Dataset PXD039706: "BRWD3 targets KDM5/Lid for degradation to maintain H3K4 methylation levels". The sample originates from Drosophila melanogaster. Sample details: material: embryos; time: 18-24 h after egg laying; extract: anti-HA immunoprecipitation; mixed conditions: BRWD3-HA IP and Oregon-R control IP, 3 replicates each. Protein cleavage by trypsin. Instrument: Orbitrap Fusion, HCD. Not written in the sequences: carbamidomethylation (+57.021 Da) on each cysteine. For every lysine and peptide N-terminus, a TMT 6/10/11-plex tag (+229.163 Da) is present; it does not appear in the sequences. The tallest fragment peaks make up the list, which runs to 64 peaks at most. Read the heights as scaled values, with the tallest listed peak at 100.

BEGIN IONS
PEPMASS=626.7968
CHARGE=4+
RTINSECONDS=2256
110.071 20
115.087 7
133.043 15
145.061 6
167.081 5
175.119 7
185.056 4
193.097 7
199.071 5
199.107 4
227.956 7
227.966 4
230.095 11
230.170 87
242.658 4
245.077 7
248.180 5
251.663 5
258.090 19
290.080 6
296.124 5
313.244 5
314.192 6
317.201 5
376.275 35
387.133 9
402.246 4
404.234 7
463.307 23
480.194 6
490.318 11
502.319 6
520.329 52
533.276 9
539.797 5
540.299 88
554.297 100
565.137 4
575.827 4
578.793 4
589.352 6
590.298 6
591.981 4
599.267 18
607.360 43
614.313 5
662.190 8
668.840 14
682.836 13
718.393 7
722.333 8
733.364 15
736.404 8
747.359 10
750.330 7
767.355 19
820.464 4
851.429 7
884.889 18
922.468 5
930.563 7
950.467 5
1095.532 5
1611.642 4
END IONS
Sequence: SSEGCKPCECDESGSK 99%
Chemical formula: C91[13C]12H169N24[15N]3O38S3
Precursor error: -0.7 ppm
Matched intensity: 63%
Backbone bonds with an ion: 14 of 15
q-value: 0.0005
Protein match: Laminin subunit gamma-1 (LanB2, P15215)
Organism: Drosophila melanogaster
Precursor neutral mass: 2503.158 Da
Residues whose order the peaks leave open: P7-C8
Annotation:
  376.275 y1
  463.307 y2
  520.329 y3
  607.360 y4
  736.404 y5
  851.429 y6
  317.201 b1
  404.234 b2
  533.276 b3
  590.298 b4
  750.330 b5
  554.297 b6^2
  682.836 b8^2
  747.359 b9^2
  884.889 b11^2
  502.319 y3-18
  251.663 y3-18^2
  589.352 y4-18
  718.393 y5-18
  722.333 a5
  145.061 internal-SG
  230.095 internal-PC-28
  245.077 internal-DE
  258.090 internal-PC
  290.080 internal-CE
  387.133 internal-PCE
  565.137 internal-CECD
  662.190 internal-PCECD
  133.043 imm. C(cam)
  230.170 cleaved tag